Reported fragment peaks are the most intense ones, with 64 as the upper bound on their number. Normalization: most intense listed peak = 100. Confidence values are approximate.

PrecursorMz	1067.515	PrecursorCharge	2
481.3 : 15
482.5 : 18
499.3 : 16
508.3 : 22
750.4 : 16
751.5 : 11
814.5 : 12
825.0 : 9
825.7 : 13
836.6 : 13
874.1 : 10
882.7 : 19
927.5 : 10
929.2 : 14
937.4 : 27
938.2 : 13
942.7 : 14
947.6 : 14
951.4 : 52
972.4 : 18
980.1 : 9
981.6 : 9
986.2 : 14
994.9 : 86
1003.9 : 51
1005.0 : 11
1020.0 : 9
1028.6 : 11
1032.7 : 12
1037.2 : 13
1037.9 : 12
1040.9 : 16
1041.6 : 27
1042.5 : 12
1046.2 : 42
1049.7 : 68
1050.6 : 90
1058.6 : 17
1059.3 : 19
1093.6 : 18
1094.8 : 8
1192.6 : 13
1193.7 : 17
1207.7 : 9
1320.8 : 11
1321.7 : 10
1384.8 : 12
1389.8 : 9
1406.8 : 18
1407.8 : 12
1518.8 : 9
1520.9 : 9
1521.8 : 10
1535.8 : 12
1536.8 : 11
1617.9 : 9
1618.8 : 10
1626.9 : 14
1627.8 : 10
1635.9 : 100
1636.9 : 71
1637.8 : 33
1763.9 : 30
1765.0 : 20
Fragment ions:
481.3 y4-H2O
499.3 y4
814.5 y7
825.0 y14²⁺
882.7 y15²⁺
927.5 y8
951.4 b17²⁺
994.9 b18²⁺ or y17-H2O²⁺
1003.9 y17²⁺
1041.6 y9
1042.5 y9 13C
1058.6 precursor-H2O²⁺
1093.6 b10
1094.8 b10 13C
1192.6 y10
1207.7 b11
1320.8 b12
1321.7 b12 13C
1406.8 y12
1518.8 y13-NH3
1520.9 b14
1521.8 b14 13C
1535.8 y13
1536.8 y13 13C
1617.9 b15-H2O
1618.8 b15-NH3
1635.9 b15
1636.9 b15 13C
1763.9 y15 or b16
Proposed peptide: AGIEDIETLENLSLDQHSK and a sodium ion in place of a proton (+21.982 Da), position not fixed by the fragments (confidence 90%)
Source protein: PDZ domain-containing protein 8 (Pdzd8, B9EJ80); Position in protein: 1089-1107; Observed mass: 2133.015 Da

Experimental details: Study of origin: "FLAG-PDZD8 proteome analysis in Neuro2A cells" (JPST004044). This sample is of Mus musculus origin. Experimental condition: strain: Neuro2A; material: cells; extract: FLAG immunoprecipitate. The protein sample was treated with trypsin for digestion. Data acquired on LTQ Orbitrap. Expect fragment mass errors of up to 0.5 m/z.